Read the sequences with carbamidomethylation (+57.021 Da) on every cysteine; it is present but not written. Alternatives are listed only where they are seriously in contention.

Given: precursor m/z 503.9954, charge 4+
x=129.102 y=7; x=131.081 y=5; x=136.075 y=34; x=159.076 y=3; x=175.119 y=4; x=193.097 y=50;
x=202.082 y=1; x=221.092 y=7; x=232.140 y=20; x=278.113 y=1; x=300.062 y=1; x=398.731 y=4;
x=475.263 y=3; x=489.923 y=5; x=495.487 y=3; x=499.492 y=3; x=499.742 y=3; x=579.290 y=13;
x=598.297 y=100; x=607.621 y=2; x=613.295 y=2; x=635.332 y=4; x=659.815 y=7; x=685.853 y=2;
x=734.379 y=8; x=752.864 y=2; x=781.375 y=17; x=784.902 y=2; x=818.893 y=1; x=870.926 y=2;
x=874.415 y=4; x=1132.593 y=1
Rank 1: ASNGDTPTHEDLTKNKER (very likely)
PTMs: none
Intensity explained: 13%
Cleavages seen: 8 of 17
Protein match: Protein 4.1 (EPB41, P11171)
Interpreted peaks:
- y12^2, 734.379
- y12^3, 489.923
- a2, 131.081
- y1, 175.119
- y10^2, 635.332
- b2, 159.076
- parent-NH3^4, 499.742
- parent-H2O^4, 499.492
- y11^2, 685.853
- y13^2, 784.902
- y15^2, 870.926
- y9, 1132.593

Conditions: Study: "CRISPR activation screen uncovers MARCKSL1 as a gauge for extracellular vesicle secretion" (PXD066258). Derived from Homo sapiens. Protease used: trypsin. Ion dissociation was performed by HCD.